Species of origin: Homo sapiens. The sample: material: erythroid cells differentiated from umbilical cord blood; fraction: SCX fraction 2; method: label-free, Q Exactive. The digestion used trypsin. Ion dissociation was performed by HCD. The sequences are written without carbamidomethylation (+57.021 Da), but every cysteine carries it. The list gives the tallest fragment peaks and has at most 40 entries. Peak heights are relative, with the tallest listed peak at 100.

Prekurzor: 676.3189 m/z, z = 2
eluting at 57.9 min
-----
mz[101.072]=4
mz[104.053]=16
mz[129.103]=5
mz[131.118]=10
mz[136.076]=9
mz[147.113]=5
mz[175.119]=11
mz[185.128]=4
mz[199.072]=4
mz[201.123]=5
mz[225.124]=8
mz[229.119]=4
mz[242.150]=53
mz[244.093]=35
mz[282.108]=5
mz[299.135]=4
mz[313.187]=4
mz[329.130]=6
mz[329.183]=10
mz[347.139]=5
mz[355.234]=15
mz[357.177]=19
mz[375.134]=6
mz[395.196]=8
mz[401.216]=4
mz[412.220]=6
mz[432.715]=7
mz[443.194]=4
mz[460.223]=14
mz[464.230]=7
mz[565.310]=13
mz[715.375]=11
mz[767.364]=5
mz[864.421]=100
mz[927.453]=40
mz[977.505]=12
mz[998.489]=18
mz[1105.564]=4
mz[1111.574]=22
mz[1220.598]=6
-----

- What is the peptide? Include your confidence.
  MN(deam)GALPSDAVGYR
Confidence: very strong, 99%

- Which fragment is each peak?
  175.12: y(1) +R, 565.31: y(5), 767.36: y(7) +SD, 864.42: y(8) +P, 432.72: y(8) 2+, 977.51: y(9) +L, 1105.56: y(11) +GA, 1220.60: y(12) +N(deam), 375.13: b(4), 347.14: a(4), 242.15: int GAL, 244.09: int N(deam)GA, 357.18: int N(deam)GAL, 104.05: imm. M, 136.08: imm. Y

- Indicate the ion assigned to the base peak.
  The ion observed at m/z 864.421 is y(8). It represents the last 8 residues (PSDAVGYR), charge 1+.

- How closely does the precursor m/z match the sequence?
  Computed m/z 676.3192, giving -0.4 ppm error.

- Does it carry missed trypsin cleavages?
  None present.